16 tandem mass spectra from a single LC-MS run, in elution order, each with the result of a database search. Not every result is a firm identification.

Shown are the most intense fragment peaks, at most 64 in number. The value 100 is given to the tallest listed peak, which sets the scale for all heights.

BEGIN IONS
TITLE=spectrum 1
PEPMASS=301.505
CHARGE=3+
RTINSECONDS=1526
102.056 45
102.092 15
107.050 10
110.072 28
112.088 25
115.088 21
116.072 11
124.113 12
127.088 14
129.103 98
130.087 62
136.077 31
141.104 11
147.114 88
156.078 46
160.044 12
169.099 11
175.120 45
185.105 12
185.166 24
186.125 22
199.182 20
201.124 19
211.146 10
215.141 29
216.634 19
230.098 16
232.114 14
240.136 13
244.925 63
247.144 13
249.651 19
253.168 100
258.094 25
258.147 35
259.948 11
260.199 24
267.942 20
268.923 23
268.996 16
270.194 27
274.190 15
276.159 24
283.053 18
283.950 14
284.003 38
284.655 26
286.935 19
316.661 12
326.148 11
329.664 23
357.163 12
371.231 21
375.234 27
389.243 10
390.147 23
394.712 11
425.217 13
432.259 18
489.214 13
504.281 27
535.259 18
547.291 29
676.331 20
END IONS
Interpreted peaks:
147.11 y1+
276.16 y2+
535.26 y4+
316.66 y5++
394.71 y6++
270.19 b2+
129.10 y1-H2O+
130.09 y1-NH3+
258.15 y2-H2O+
253.17 b2-NH3+
127.09 b2-NH3++
175.12 b3-H2O++
357.16 int PC[+57.0215]V
102.06 Imm-E
112.09 Imm-R-NH3
Candidate sequences:
#1 LRPC[+57.0215]VEK via the M+1 peak (near certain, 99%)
Share of listed intensity explained: 38%
Bond coverage: 5 of 6
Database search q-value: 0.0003
Organism: Bombyx mori

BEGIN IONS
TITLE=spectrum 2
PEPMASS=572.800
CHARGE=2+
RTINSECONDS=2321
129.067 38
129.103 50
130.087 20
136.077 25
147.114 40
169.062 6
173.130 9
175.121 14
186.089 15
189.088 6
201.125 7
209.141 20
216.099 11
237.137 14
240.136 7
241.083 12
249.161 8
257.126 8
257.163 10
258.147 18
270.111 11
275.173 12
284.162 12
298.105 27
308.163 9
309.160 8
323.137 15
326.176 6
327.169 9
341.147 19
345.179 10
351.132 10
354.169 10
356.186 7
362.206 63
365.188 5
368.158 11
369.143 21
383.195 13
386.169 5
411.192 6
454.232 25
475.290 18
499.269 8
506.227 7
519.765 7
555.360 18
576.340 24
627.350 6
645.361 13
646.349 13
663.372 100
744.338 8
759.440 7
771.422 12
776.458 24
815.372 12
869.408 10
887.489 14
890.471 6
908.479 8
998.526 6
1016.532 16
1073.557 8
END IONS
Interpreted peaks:
147.11 y1+
275.17 y2+
362.21 y3+
475.29 y4+
576.34 y5+
663.37 y6+
776.46 y7+
1016.53 y9+
1073.56 y10+
129.07 b2+
369.14 b4+
129.10 y1-H2O+
130.09 y1-NH3+
257.16 y2-H2O+
258.15 y2-NH3+
345.18 y3-NH3+
645.36 y6-H2O+
646.35 y6-NH3+
887.49 y8-H2O+
998.53 y9-H2O+
351.13 b4-H2O+
341.15 a4+
169.06 int GQ[-17.0265]
173.13 int IS-CO
189.09 int ST
201.13 int IS
216.10 int SQ
241.08 int Q[-17.0265]E
298.11 int GQ[-17.0265]E
354.17 int Q[-17.0265]EI
411.19 int GQ[-17.0265]EI
Candidate sequences:
#1 AGQ[-17.0265]EISTISQK (likely, 70%)

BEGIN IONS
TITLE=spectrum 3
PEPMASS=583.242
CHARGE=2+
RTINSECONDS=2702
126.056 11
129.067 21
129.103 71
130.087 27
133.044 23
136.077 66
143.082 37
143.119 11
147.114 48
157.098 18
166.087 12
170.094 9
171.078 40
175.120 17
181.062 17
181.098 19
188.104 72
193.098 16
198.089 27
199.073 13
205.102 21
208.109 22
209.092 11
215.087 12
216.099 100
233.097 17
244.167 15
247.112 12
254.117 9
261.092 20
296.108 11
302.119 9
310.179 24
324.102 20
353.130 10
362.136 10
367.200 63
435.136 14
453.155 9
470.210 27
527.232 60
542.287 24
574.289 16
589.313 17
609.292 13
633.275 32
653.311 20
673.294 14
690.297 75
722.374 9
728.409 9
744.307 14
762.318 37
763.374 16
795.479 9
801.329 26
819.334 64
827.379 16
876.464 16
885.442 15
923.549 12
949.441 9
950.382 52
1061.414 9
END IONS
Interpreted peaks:
147.11 y1+
310.18 y2+
470.21 y3+
633.28 y4+
762.32 y5+
950.38 y6+
216.10 b2+
129.10 y1-H2O+
130.09 y1-NH3+
744.31 y5-H2O+
198.09 b2-H2O+
199.07 b2-NH3+
188.10 a2+
133.04 Imm-C(cam)
136.08 Imm-Y
Candidate sequences:
#1 NTM[+57.0215]EYC[+57.0215]YK (toss-up, 45%)
#2 NTME[+57.0215]YC[+57.0215]YK (long shot, 25%)
Localization is not certain.

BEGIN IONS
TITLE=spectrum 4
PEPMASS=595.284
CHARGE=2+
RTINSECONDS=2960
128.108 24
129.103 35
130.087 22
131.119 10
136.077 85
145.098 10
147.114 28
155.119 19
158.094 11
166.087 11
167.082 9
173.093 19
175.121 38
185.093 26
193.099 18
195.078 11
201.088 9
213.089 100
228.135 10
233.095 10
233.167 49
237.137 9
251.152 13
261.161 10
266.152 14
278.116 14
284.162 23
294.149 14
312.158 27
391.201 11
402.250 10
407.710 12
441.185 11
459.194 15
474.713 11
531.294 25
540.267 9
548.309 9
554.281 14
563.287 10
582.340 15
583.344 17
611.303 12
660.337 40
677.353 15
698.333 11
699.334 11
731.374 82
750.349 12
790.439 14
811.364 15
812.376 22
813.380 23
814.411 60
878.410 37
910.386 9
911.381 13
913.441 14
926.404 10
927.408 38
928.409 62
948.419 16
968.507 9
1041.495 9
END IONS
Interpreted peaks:
175.12 y1+
402.25 y3+
531.29 y4+
660.34 y5+
731.37 y6+
878.41 y7+
213.09 b2+
312.16 b3+
459.19 b4+
158.09 y1-NH3+
814.41 y7-CH4SO+
195.08 b2-H2O+
294.15 b3-H2O+
441.19 b4-H2O+
185.09 a2+
284.16 a3+
563.29 parent-CH4SO++
Candidate sequences:
#1 [+26.0157]-EGVM[+15.9949]AEENLR (likely, 75%)

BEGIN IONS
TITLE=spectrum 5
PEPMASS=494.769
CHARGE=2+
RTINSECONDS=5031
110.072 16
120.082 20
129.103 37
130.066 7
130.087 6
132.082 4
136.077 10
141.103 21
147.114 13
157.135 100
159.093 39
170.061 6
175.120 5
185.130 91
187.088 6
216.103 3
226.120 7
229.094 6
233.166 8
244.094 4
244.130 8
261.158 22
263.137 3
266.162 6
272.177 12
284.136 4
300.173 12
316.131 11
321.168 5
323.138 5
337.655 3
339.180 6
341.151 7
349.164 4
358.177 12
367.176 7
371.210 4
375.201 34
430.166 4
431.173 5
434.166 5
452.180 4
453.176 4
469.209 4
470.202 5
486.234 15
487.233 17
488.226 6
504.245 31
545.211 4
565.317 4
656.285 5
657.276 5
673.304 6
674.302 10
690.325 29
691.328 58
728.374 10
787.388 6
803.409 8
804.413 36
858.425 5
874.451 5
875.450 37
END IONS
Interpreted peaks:
147.11 y1+
371.21 y3+
803.41 y7+
874.45 y8+
185.13 b2+
504.25 b5+
129.10 y1-H2O+
130.09 y1-NH3+
266.16 y2-H2O+
486.23 b5-H2O+
157.14 a2+
110.07 Imm-H
120.08 Imm-F
804.41 y7+ 13C
875.45 y8+ 13C
Candidate sequences:
#1 IADFGLSHK via the M+1 peak (likely, 70%)

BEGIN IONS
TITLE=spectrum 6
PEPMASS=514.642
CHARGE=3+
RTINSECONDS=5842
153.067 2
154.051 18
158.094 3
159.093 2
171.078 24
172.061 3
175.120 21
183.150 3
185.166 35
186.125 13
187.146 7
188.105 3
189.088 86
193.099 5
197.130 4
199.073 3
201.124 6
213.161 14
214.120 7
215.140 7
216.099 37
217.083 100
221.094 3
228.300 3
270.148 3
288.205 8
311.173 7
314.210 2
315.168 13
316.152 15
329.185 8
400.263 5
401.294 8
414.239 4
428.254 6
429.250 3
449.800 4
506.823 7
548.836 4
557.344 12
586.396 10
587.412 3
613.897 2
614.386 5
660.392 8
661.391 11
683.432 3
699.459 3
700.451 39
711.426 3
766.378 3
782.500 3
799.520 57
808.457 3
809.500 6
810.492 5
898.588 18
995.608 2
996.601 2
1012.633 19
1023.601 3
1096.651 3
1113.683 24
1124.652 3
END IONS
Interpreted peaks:
175.12 y1+
288.21 y2+
401.29 y3+
700.45 y5+
799.52 y6+
400.26 y6++
898.59 y7+
449.80 y7++
1012.63 y8+
506.82 y8++
1113.68 y9+
557.34 y9++
217.08 b2+
316.15 b3+
158.09 y1-NH3+
782.50 y6-NH3+
995.61 y8-NH3+
1096.65 y9-NH3+
548.84 y9-NH3++
199.07 b2-H2O+
189.09 a2+
185.17 int VI-CO
186.13 int NV-CO
187.15 int IT-CO
188.11 int TN-CO
197.13 int IT-H2O
213.16 int VI
214.12 int NV
215.14 int IT
216.10 int TN
311.17 int ITN-H2O
314.21 int VIT
315.17 int TNV
329.19 int ITN
414.24 int TNVV
428.25 int VITN
Candidate sequences:
#1 SEVITNVVNK[+57.0215]LIR (likely, 75%)

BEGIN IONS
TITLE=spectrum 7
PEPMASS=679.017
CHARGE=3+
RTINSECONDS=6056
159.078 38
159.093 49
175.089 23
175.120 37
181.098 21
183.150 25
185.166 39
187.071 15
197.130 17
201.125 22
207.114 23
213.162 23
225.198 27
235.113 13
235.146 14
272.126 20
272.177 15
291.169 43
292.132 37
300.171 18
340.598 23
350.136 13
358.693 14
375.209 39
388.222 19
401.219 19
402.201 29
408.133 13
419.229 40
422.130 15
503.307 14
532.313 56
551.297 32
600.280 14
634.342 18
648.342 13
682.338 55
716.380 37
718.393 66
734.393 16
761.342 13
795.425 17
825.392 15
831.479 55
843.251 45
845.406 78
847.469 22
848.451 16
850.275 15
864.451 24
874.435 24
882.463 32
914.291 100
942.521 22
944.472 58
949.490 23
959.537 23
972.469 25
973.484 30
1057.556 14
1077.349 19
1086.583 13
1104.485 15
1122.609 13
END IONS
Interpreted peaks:
375.21 y3+
503.31 y4+
634.34 y5+
848.45 y7+
949.49 y8+
187.07 b2+
350.14 b3+
600.28 b5+
825.39 b7+
972.47 b8+
944.47 b16++
716.38 y6-NH3+
358.69 y6-NH3++
159.08 a2+
Candidate sequences:
#1 DAYIHPQFLTDVMKPMK via the M+1 peak (near certain, 99%)
Share of listed intensity explained: 19%
Bond coverage: 11 of 16
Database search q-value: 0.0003

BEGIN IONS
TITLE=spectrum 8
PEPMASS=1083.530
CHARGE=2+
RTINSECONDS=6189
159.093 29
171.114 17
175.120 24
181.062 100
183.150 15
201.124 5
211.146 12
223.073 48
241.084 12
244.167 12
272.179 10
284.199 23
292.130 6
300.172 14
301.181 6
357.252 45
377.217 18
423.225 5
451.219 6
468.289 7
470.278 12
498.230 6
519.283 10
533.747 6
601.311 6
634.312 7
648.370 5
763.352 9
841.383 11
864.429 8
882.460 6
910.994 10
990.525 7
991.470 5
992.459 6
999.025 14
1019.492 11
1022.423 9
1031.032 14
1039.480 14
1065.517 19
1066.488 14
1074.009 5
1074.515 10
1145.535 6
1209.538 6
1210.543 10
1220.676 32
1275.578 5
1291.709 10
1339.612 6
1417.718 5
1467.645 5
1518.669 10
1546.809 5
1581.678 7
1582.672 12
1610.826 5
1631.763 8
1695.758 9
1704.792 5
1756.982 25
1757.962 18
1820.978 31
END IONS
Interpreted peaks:
244.17 y2+
519.28 y5+
634.31 y6+
763.35 y7+
991.47 y9+
1209.54 y11+
1581.68 y14+
171.11 b2+
284.20 b3+
470.28 b4+
1145.54 y11-CH4SO+
1074.01 parent-NH3++
159.09 Imm-W
1074.52 parent-NH3++ 13C
1210.54 y11+ 13C
1582.67 y14+ 13C
Candidate sequences:
#1 AVLWLDQEAM[+15.9949]EVEDTSSPK via the M+2 peak (likely, 80%)
#2 AVLWLDQ[+0.9840]EAM[+15.9949]EVEDTSSPK via the M+1 peak (long shot, 10%)
Deamidation and a 13C precursor both add about 1 Da.
Organism: Bombyx mori

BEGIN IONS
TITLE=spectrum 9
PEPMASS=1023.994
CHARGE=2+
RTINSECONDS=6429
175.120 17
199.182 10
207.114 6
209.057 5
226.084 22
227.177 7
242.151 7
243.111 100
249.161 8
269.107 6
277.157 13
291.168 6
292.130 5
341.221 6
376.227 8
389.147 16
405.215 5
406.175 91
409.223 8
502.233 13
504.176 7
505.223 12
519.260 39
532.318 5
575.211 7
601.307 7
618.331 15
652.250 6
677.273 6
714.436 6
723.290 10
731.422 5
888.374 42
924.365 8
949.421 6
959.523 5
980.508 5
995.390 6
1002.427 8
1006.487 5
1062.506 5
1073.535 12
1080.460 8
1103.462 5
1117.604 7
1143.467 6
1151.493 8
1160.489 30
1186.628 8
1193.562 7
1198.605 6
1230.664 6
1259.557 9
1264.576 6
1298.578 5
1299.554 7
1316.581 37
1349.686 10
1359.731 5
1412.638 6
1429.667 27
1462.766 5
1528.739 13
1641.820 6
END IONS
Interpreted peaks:
505.22 y4+
677.27 y6+
888.37 y8+
1002.43 y9+
1103.46 y10+
1160.49 y11+
1259.56 y12+
1316.58 y13+
1429.67 y14+
1528.74 y15+
1641.82 y16+
243.11 b2+
406.18 b3+
519.26 b4+
618.33 b5+
731.42 b6+
1143.47 y11-NH3+
1298.58 y13-H2O+
1299.55 y13-NH3+
1412.64 y14-NH3+
226.08 b2-NH3+
389.15 b3-NH3+
502.23 b4-NH3+
601.31 b5-NH3+
249.16 int YL-CO
269.11 int HM
277.16 int YL
292.13 int QY
376.23 int YLV
405.22 int QYL
Candidate sequences:
#1 NQYLVLGVGTNPNGDHMAF (near certain, 99%)
Share of listed intensity explained: 70%
Bond coverage: 12 of 18
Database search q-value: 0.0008

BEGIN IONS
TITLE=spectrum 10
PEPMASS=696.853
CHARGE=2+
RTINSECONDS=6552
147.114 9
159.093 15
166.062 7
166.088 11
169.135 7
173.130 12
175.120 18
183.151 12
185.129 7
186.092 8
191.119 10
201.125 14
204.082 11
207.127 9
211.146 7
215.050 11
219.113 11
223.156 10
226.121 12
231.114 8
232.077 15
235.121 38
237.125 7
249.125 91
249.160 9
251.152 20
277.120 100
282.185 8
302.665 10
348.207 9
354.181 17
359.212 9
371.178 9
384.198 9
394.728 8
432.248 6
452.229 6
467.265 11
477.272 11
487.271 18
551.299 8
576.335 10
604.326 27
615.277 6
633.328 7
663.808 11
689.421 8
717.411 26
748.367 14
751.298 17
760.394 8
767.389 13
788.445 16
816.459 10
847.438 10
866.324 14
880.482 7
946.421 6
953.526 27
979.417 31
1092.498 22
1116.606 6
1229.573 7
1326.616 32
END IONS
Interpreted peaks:
166.09 y1+
237.13 y2+
487.27 y4+
953.53 y8+
477.27 y8++
1116.61 y9+
277.12 b2+
219.11 y2-H2O+
249.13 a2+
354.18 int PQQ
467.27 int PQQL
604.33 int PQQLH
717.41 int PQQLHL
Candidate sequences:
#1 FEYPQQLHLAF (near certain, 99%)
Share of listed intensity explained: 38%
Bond coverage: 5 of 10
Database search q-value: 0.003
Organism: Bombyx mori

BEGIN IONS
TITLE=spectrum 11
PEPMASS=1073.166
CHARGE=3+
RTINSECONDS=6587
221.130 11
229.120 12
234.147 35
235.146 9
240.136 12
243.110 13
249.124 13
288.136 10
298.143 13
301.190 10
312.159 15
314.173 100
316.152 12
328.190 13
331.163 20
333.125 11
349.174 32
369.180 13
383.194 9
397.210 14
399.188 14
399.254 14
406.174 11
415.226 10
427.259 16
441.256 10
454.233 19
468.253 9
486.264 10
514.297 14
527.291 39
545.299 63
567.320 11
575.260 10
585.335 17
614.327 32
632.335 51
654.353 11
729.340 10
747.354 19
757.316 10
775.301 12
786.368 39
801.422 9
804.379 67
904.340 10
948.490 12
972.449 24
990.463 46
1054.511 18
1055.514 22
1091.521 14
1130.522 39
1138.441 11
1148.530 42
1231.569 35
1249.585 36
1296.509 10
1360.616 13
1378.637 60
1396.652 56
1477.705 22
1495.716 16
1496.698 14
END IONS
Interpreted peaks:
234.15 y2+
349.17 y3+
545.30 y5+
632.34 y6+
747.35 y7+
804.38 y8+
990.46 y9+
1091.52 y10+
1148.53 y11+
1249.59 y12+
1396.65 y13+
1495.72 y14+
314.17 b3+
427.26 b4+
514.30 b5+
585.34 b6+
948.49 b9+
331.16 y3-H2O+
527.29 y5-H2O+
614.33 y6-H2O+
729.34 y7-H2O+
786.37 y8-H2O+
972.45 y9-H2O+
1130.52 y11-H2O+
1231.57 y12-H2O+
1378.64 y13-H2O+
1477.71 y14-H2O+
567.32 b6-H2O+
654.35 b7-H2O+
801.42 b8-H2O+
221.13 int FT-CO
229.12 int DL
243.11 int QN
249.12 int FT
288.14 int TW
298.14 int DLS-H2O
312.16 int PVD
316.15 int DLS
328.19 int VDL
399.19 int DSPV
406.17 int QNY
415.23 int VDLS
Candidate sequences:
#1 VVDLSASFEGSQD[-18.0106]QNYVFTGTWGDSPVDSK (long shot, 35%)
#2 VVDLSASFEGS[-18.0106]QDQNYVFTGTWGDSPVDSK (long shot, 20%)
#3 VVDLSASFEGSQDQNYVFT[-18.0106]GTWGDSPVDSK (long shot, 15%)
#4 VVDLSAS[-18.0106]FEGSQDQNYVFTGTWGDSPVDSK (long shot, 10%)
Localization is not certain.

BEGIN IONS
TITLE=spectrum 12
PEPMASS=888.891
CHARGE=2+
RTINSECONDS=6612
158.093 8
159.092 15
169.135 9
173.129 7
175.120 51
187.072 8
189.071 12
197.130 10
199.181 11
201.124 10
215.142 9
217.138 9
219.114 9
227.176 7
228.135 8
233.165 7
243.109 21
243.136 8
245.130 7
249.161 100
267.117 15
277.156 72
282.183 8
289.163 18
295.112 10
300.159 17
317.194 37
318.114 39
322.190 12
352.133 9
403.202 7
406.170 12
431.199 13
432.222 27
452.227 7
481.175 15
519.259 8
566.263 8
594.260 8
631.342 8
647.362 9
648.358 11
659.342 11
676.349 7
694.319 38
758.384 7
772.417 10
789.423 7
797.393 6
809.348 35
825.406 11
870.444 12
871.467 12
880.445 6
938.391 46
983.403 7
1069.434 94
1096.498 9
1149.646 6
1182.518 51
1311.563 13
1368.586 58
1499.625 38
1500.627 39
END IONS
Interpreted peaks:
175.12 y1+
317.19 y3+
432.22 y4+
694.32 y6+
809.35 y7+
938.39 y8+
1069.43 y9+
1182.52 y10+
1311.56 y11+
1368.59 y12+
1499.63 y13+
277.16 b2+
594.26 b5+
158.09 y1-NH3+
249.16 a2+
187.07 int GE
189.07 int MG
215.14 int EI-CO
243.14 int EI
267.12 int YM-CO
295.11 int YM
300.16 int GEI
318.11 int MGE
352.13 int YMG
431.20 int MGEI
481.18 int YMGE
1500.63 y13+ 13C
Candidate sequences:
#1 IYMGEIMEDFDDAAR via the M+1 peak (near certain, 99%)
Share of listed intensity explained: 71%
Bond coverage: 11 of 14
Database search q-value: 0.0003

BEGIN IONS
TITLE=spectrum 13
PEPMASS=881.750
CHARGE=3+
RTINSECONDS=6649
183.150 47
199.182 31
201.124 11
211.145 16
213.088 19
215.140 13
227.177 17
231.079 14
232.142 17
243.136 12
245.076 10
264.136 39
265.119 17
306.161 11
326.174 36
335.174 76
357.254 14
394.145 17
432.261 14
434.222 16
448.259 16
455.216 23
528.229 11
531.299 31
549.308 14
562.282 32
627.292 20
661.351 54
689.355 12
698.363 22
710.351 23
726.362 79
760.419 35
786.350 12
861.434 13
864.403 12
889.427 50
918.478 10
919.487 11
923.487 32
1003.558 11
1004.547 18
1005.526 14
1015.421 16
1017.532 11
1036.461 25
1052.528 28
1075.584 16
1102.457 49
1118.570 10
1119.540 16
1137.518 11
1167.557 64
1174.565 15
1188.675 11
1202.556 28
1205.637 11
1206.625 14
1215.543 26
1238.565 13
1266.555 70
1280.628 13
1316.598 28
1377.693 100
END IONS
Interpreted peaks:
306.16 y2+
434.22 y3+
562.28 y4+
661.35 y5+
760.42 y6+
923.49 y7+
1052.53 y8+
1167.56 y9+
1377.69 y11+
689.36 y11++
528.23 b4+
627.29 b5+
726.36 b6+
889.43 b7+
1036.46 b8+
1137.52 b9+
1266.56 b10+
1202.56 b10-CH4SO+
698.36 a6+
861.43 a7+
1238.57 a10+
183.15 int PI-CO
211.15 int PI
326.17 int PID
455.22 int EPID
Candidate sequences:
#1 RGYEVVYM[+15.9949]TEPIDEYVVQQMR and a sodium ion in place of a proton (+21.982 Da), position not fixed by the fragments (very likely, 90%)

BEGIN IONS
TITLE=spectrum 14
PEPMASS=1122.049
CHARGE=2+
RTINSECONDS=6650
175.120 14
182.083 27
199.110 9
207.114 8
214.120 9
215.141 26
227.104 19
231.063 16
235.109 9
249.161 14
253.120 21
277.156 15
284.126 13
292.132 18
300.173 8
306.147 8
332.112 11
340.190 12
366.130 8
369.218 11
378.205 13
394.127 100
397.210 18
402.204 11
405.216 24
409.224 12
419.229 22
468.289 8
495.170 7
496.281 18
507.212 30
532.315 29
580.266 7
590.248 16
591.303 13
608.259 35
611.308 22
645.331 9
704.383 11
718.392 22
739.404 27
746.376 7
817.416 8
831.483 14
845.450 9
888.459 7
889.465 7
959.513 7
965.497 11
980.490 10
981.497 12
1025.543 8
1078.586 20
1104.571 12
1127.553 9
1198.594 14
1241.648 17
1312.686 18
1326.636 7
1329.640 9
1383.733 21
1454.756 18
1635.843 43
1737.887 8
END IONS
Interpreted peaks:
182.08 y1+
253.12 y2+
1025.54 y9+
1635.84 y15+
231.06 b2+
394.13 b3+
507.21 b4+
608.26 b5+
235.11 y2-H2O+
306.15 y3-H2O+
590.25 b5-H2O+
1329.64 b12-NH3+
366.13 a3+
580.27 a5+
214.12 int AAA
284.13 int PEG
340.19 int PEL
378.21 int YLT
397.21 int PEGL
419.23 int LYAA
496.28 int PEGLV
611.31 int PEGLVD
645.33 int PELYAA
Candidate sequences:
#1 DDYLTPEGLVDKPELYAAAY (very likely, 90%)
Share of listed intensity explained: 46%
Bond coverage: 7 of 19
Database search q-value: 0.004

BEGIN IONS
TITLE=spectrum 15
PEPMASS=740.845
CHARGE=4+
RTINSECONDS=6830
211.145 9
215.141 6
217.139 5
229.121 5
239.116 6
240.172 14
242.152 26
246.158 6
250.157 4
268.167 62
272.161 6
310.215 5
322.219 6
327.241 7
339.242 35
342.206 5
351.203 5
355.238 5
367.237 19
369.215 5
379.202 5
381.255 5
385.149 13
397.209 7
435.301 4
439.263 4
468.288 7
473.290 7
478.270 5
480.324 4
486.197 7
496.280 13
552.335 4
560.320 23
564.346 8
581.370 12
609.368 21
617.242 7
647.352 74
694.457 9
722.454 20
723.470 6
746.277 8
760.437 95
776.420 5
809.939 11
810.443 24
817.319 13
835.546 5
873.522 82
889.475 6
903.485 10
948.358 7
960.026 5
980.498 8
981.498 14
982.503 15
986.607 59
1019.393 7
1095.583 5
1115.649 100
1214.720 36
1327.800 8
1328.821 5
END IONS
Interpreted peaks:
385.15 y3+
486.20 y4+
617.24 y5+
746.28 y6+
817.32 y7+
948.36 y8+
1019.39 y9+
242.15 b3+
355.24 b4+
776.42 b15++
327.24 a4+
Candidate sequences:
#1 VAAIQSIFISHPTGEMMQAMAEMTHND (very likely, 90%)
Share of listed intensity explained: 10%
Bond coverage: 10 of 26
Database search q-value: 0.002

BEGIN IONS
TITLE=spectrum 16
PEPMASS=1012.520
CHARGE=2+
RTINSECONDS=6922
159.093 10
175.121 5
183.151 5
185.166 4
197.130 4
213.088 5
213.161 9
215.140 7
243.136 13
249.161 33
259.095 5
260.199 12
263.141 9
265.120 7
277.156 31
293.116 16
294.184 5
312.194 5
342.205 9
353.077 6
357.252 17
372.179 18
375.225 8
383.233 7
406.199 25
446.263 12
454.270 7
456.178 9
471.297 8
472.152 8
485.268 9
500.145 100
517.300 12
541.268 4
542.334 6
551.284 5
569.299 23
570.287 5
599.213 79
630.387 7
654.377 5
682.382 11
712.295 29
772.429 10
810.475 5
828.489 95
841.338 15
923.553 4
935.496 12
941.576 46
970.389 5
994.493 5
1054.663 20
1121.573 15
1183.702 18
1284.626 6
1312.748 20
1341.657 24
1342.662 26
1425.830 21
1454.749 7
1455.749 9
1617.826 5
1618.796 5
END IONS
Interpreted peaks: -
Candidate sequences: unknown

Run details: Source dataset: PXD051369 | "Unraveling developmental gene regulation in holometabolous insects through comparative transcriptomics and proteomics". Species: Bombyx mori. Sample details: material: whole animal; time: egg, freshly laid (white); stage: egg. Protease for the digest: trypsin. Fragment spectra were generated by HCD and measured on Orbitrap Exploris 480.